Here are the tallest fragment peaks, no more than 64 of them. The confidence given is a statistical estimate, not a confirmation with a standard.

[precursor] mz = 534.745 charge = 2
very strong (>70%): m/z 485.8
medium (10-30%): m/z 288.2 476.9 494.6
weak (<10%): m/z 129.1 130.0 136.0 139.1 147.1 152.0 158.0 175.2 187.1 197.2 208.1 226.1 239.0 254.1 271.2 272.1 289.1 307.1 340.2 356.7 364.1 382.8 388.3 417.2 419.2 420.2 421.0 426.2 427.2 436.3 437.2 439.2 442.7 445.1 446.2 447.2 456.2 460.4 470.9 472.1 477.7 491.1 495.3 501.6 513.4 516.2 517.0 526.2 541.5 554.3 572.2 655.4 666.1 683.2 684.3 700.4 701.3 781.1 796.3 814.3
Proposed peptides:
- RNS(+79.97)VDELR: secure
Molecular formula: C39H70N15O18P; Monoisotopic mass: 1067.4761 Da; Explained intensity: 47%; Bonds covered: 3 of 7; Organism: Mus musculus; Measured neutral mass: 1067.475 Da; Order not shown by the fragments: R1-D5
Fragment assignments:
485.8,parent-H3PO4^2+
288.2,y2
175.2,y1
554.3,b5-H3PO4
417.2,y3
683.2,b6-H3PO4
340.2,b3-H3PO4
439.2,b4-H3PO4
129.1,a1
814.3,y7-H3PO4
684.3,b6-H3PO4 isotope
421.0,b3-NH3
158.0,y1-NH3
700.4,y6-H3PO4
254.1,b2-NH3
796.3,b7-H3PO4

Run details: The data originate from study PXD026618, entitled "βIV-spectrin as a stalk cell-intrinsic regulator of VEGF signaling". The biological source of the sample is Mus musculus. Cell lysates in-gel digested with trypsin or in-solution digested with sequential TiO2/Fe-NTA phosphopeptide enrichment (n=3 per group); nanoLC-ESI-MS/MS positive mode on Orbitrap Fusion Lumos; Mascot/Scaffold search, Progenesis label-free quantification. Acquired on Orbitrap Fusion Lumos. MS2 resolution: low (0.5 m/z tolerance).